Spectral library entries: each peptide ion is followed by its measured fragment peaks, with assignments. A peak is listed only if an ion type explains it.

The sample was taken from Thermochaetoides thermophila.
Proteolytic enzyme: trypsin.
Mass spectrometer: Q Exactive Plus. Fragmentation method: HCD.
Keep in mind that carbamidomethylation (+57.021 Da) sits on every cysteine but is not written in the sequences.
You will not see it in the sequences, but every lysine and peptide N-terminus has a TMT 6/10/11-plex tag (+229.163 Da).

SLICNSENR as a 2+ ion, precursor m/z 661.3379
112.086: 10.3 imm(R-NH3),
158.092: 14.3 y1-NH3,
175.118: 64.2 y1,
230.169: 70.6 whole tag,
272.135: 37.2 y2-NH3,
289.161: 100.0 y2,
289.206: 11.1 a1,
317.201: 50.0 b1,
402.289: 14.3 a2,
430.285: 65.8 b2,
505.234: 10.6 y4,
515.375: 12.3 a3,
543.369: 82.3 b3,
602.251: 9.7 y5-NH3,
619.278: 17.4 y5,
652.333: 52.2 p-H2O²⁺,
652.829: 91.1 p-NH3²⁺,
675.402: 6.5 a4,
703.400: 45.9 b4,
762.285: 8.3 y6-NH3,
779.309: 50.1 y6,
789.447: 9.0 a5,
817.442: 41.6 b5,
876.480: 8.2 a6,
886.460: 10.4 b6-H2O,
892.392: 57.0 y7,
904.475: 42.5 b6,
1005.474: 44.5 y8,
1015.502: 9.7 b7-H2O,
1016.493: 11.9 b7-NH3,
1033.517: 86.5 b7,
1147.550: 38.4 b8
Est. probability: 99%